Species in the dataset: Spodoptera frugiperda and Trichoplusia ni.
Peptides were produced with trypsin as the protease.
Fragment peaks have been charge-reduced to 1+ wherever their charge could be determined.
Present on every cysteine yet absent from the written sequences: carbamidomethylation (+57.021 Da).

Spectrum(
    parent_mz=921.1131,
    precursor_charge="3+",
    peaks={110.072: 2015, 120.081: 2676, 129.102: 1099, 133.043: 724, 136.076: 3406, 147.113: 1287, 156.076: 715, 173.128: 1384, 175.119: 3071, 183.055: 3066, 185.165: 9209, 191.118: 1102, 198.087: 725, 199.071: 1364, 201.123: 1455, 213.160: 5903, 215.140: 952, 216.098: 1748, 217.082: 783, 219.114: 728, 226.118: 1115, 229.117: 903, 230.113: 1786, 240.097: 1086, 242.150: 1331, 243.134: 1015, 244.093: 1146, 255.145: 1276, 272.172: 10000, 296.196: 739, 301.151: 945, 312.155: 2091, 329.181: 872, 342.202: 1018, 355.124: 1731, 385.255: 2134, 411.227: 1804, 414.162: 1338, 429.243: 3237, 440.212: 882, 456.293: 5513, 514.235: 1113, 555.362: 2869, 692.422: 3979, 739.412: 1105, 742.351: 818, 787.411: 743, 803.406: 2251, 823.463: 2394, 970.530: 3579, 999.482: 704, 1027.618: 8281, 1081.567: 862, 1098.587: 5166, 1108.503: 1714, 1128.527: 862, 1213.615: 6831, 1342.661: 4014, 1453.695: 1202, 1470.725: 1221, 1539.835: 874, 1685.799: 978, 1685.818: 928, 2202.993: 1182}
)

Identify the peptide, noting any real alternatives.
- LVESLQQDYSQQEDQFMHVAIPR [0.99]

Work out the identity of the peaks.
175.119: y1 +R
272.172: y2 +P
385.255: y3 +I
456.293: y4 +A
555.362: y5 +V
692.422: y6 +H
823.463: y7 +M
970.530: y8 +F
1098.587: y9 +Q
1213.615: y10 +D
1342.661: y11 +E
1470.725: y12 +Q
1685.799: y14 +SQ
213.160: b2 +LV
342.202: b3 +E
255.145: y2-17
1081.567: y9-17
1453.695: y12-17
2202.993: y18-17
411.227: b4-18
185.165: a2
173.128: SL-28 internal
198.087: SQ-18 internal
199.071: ES-18 internal
201.123: SL internal
216.098: SQ internal
217.082: ES internal
229.117: VE internal
242.150: LQ internal
244.093: QD internal
329.181: SLQ internal
110.072: immonium H
120.081: immonium F
136.076: immonium Y

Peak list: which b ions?
b2 and b3.

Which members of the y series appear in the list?
y1, y2, y3, y4, y5, y6, y7, y8, y9, y10, y11, y12 and y14.